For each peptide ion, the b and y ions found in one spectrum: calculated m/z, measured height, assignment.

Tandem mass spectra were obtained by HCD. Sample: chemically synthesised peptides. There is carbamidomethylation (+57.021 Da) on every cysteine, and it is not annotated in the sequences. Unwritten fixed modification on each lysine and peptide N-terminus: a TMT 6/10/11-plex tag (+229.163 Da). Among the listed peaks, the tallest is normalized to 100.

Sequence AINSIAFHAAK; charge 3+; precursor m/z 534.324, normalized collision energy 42
```
  301.207 19 [b1]
  328.208 22 [y4++]
  376.276 50 [y1]
  414.291 17 [b2]
  447.313 79 [y2]
  518.350 100 [y3]
  528.334 36 [b3]
  542.311 3 [b8++]
  577.830 2 [b9++]
  615.366 86 [b4]
  655.409 20 [y4]
  728.450 40 [b5]
  799.488 57 [b6]
  802.477 6 [y5]
  873.514 5 [y6]
  946.556 17 [b7]
```

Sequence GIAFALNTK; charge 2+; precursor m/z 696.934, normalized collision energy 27
```
  287.192 21 [b1]
  376.276 41 [y1]
  400.276 100 [b2]
  471.313 73 [b3]
  477.323 30 [y2]
  591.366 60 [y3]
  618.381 73 [b4]
  689.418 64 [b5]
  704.450 51 [y4]
  775.488 74 [y5]
  802.502 51 [b6]
  916.545 26 [b7]
  922.556 55 [y6]
  993.593 73 [y7]
  1017.593 17 [b8]
  1106.677 21 [y8]
```

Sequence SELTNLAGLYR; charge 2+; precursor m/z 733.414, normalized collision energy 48
```
  175.119 85 [y1]
  317.202 43 [b1]
  338.182 16 [y2]
  446.245 100 [b2]
  451.266 4 [y3]
  508.288 13 [y4]
  559.329 53 [b3]
  579.325 12 [y5]
  660.377 42 [b4]
  692.409 7 [y6]
  774.419 89 [b5]
  806.452 6 [y7]
  887.504 20 [b6]
  907.500 7 [y8]
  958.541 9 [b7]
  1015.562 10 [b8]
  1020.584 9 [y9]
```

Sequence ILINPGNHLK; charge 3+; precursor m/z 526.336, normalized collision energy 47
```
  313.713 7 [y3++]
  343.254 77 [b1]
  376.276 72 [y1]
  399.245 1 [y5++]
  447.772 2 [y6++]
  456.338 100 [b2]
  489.360 57 [y2]
  569.422 41 [b3]
  626.419 8 [y3]
  683.465 39 [b4]
  740.462 2 [y4]
  797.483 2 [y5]
  837.540 3 [b6]
  894.536 2 [y6]
  951.582 2 [b7]
```

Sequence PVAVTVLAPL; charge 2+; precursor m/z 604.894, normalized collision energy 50
```
  132.102 3 [y1]
  229.155 93 [y2]
  300.192 4 [y3]
  327.223 4 [b1]
  426.291 47 [b2]
  497.328 100 [b3]
  596.397 63 [b4]
  697.445 49 [b5]
  796.513 7 [b6]
```

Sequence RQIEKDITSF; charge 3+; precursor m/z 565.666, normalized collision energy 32
```
  166.086 42 [y1]
  193.639 4 [b1++]
  253.118 38 [y2]
  257.669 4 [b2++]
  354.166 8 [y3]
  378.732 8 [b4++]
  614.874 100 [b6++]
  671.416 31 [b7++]
  721.940 35 [b8++]
  756.457 15 [b4]
  765.456 15 [b9++]
  939.535 8 [y6]
```

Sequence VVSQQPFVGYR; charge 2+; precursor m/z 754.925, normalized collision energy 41
```
  175.119 100 [y1]
  329.239 70 [b1]
  338.182 6 [y2]
  395.204 14 [y3]
  428.307 40 [b2]
  494.272 9 [y4]
  515.339 24 [b3]
  641.341 4 [y5]
  643.398 35 [b4]
  738.393 35 [y6]
  771.456 53 [b5]
  866.452 6 [y7]
  868.509 2 [b6]
  994.510 11 [y8]
  1015.577 6 [b7]
  1081.542 23 [y9]
  1180.611 29 [y10]
```

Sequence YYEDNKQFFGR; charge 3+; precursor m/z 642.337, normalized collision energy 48
```
  175.119 100 [y1]
  232.140 33 [y2]
  379.209 28 [y3]
  393.234 98 [b1]
  526.277 25 [y4]
  556.297 44 [b2]
  563.322 7 [y7++]
  620.835 2 [y8++]
  654.336 9 [y5]
  685.339 24 [b3]
  700.367 5 [b7++]
  766.888 3 [y10++]
  800.366 47 [b4]
  914.409 10 [b5]
```

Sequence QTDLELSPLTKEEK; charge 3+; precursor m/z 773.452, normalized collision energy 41
```
  358.229 50 [b1]
  376.276 43 [y1]
  459.276 12 [b2]
  496.313 5 [y4++]
  505.318 23 [y2]
  546.837 8 [y5++]
  574.303 100 [b3]
  603.379 2 [y6++]
  634.361 22 [y3]
  651.905 18 [y7++]
  687.387 31 [b4]
  695.421 7 [y8++]
  751.963 4 [y9++]
  816.430 61 [b5]
  842.998 1 [b11++]
  873.027 2 [y11++]
  929.514 18 [b6]
  981.064 2 [y13++]
  991.619 6 [y4]
  1016.546 16 [b7]
  1092.667 6 [y5]
  1113.599 1 [b8]
  1205.751 2 [y6]
  1226.683 2 [b9]
  1302.803 9 [y7]
  1327.731 2 [b10]
  1389.835 6 [y8]
  1502.919 1 [y9]
```

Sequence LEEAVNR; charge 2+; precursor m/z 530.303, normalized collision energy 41
```
  175.119 100 [y1]
  289.162 8 [y2]
  343.254 20 [b1]
  459.267 19 [y4]
  472.297 19 [b2]
  588.310 12 [y5]
  601.339 48 [b3]
  672.377 53 [b4]
  717.353 15 [y6]
  771.445 16 [b5]
```

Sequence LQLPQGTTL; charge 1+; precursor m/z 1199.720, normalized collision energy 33
```
  343.254 22 [b1]
  471.313 100 [b2]
  519.277 2 [y5]
  584.397 77 [b3]
  616.330 27 [y6]
  681.450 3 [b4]
  729.414 4 [y7]
  809.508 9 [b5]
  866.530 5 [b6]
  967.577 6 [b7]
  1068.625 3 [b8]
```

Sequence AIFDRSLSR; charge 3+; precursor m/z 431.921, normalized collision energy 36
```
  175.119 57 [y1]
  262.151 24 [y2]
  301.207 61 [b1]
  309.688 77 [y5++]
  367.201 6 [y6++]
  375.235 24 [y3]
  414.291 100 [b2]
  416.748 25 [b5++]
  440.735 9 [y7++]
  460.264 16 [b6++]
  462.267 78 [y4]
  497.277 17 [y8++]
  516.806 10 [b7++]
  560.322 23 [b8++]
  618.368 3 [y5]
  676.387 54 [b4]
  733.395 3 [y6]
  880.464 1 [y7]
  919.520 2 [b6]
```

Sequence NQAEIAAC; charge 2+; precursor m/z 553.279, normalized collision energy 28
```
  179.048 100 [y1]
  250.086 59 [y2]
  321.123 10 [y3]
  344.213 2 [b1]
  434.207 1 [y4]
  472.272 6 [b2]
  543.309 10 [b3]
  672.351 80 [b4]
  785.435 51 [b5]
  856.473 71 [b6]
  927.510 44 [b7]
```

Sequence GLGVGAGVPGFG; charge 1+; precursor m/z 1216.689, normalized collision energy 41
```
  223.108 6 [y2]
  280.129 2 [y3]
  287.192 46 [b1]
  377.182 8 [y4]
  400.276 43 [b2]
  457.297 100 [b3]
  556.366 43 [b4]
  613.387 80 [b5]
  684.424 62 [b6]
  741.446 56 [b7]
  840.514 3 [b8]
```